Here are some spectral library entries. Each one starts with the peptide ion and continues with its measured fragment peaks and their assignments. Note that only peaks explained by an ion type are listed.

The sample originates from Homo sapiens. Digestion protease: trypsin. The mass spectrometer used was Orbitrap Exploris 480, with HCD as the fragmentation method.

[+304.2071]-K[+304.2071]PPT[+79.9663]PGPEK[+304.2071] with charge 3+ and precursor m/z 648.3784
305.214, 599 = tag ion
369.262, 251 = b1++
451.320, 999 = y1
457.768, 86 = y6-H3PO4++
507.832, 369 = b4-H3PO4++
615.718, 229 = prec-H3PO4+++
677.419, 314 = y3
709.522, 111 = a1
734.436, 292 = y4
737.515, 544 = b1
831.489, 552 = y5
914.535, 107 = y6-H3PO4
Match confidence: 85%
Lower-ranked matches: [+304.2071]-K[+304.2071]PPT[+79.9663]PGEPK[+304.2071] 15%

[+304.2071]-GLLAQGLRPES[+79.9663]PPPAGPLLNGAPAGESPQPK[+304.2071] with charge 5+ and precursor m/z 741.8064
141.102, 27 = internal PA-CO
155.081, 48 = internal GP
169.097, 65 = internal PA
226.119, 183 = internal PQ
268.166, 23 = internal GPL
274.104, 27 = internal GES
274.690, 82 = y2++
305.215, 28 = tag ion
355.161, 77 = internal PAGE
378.732, 23 = y4-NH3++
387.245, 44 = y4++
442.193, 85 = internal ESPQ
451.320, 178 = y1
475.321, 36 = b2
548.372, 999 = y2
557.356, 101 = b8++
588.403, 58 = b3
607.839, 87 = y9++
659.437, 25 = b4
670.406, 38 = b10++
704.915, 257 = b11-H3PO4++
753.440, 75 = b12-H3PO4++
753.942, 117 = b12-H3PO4++ 13C
773.484, 127 = y4
801.970, 35 = b13-H3PO4++
802.479, 40 = b13-H3PO4++ 13C
860.515, 46 = y5
886.013, 79 = b15-H3PO4++
914.521, 158 = b16-H3PO4++
934.999, 39 = b15++
935.502, 49 = b15++ 13C
963.512, 94 = b16++
964.013, 150 = b16++ 13C
1019.593, 27 = b18-H3PO4++
1408.827, 74 = b11-H3PO4
Match confidence: 99%